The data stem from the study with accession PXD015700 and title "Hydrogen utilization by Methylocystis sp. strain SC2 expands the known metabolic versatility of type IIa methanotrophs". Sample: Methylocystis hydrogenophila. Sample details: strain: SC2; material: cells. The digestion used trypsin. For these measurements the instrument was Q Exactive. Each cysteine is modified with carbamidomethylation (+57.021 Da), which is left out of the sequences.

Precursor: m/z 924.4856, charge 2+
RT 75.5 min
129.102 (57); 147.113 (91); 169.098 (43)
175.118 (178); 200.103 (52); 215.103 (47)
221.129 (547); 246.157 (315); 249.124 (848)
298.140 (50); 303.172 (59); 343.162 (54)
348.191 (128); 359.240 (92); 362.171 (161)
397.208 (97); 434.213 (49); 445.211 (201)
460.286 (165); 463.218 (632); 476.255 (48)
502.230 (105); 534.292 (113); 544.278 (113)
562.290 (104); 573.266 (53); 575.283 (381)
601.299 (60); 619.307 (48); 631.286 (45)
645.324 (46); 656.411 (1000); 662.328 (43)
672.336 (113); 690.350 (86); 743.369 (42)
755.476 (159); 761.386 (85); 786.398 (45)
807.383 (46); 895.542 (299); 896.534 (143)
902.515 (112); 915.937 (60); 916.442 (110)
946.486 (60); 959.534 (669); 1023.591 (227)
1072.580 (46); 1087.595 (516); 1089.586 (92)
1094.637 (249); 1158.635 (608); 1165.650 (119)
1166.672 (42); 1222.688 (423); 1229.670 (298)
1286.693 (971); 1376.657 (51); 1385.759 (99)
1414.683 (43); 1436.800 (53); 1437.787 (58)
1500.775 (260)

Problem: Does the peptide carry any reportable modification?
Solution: Yes, modified as follows: oxidation on M11.

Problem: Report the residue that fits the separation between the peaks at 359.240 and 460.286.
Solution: The two peaks differ by 101.046; this matches threonine (T), residue mass 101.048.

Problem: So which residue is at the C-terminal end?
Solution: The residue is arginine (R).

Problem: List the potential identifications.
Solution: TFVDVGAAQGM(ox)VPVTIAR, 99%

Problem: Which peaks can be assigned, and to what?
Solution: y6 = 656.411 | y13 = 1286.693 | b2 = 249.124 | y9 = 959.534 | b4 = 463.218 | y11 = 1158.635 | a2 = 221.129 | y10 = 1087.595 | y13-64 = 1222.688 | y2 = 246.157 | y9-64 = 895.542 | y12 = 1229.670 | y15 = 1500.775 | y11-64 = 1094.637 | y10-64 = 1023.591 | b4-18 = 445.211 | y1 = 175.118 | y4 = 460.286 | FVD internal = 362.171 | y7 = 755.476 | b3 = 348.191 | a5 = 534.292 | b5-18 = 544.278 | b7-18 = 672.336 | y8 = 902.515 | b5 = 562.290 | y14 = 1385.759 | y3 = 359.240 | b7 = 690.350 | b8 = 761.386 | b6-18 = 601.299 | DVGA internal = 343.162 | AQ internal = 200.103 | b6 = 619.307 | VD internal = 215.103 | b8-18 = 743.369

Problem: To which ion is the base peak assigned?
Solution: The peak at m/z 656.411 belongs to y6, i.e. the last 6 residues (PVTIAR), charge 1+.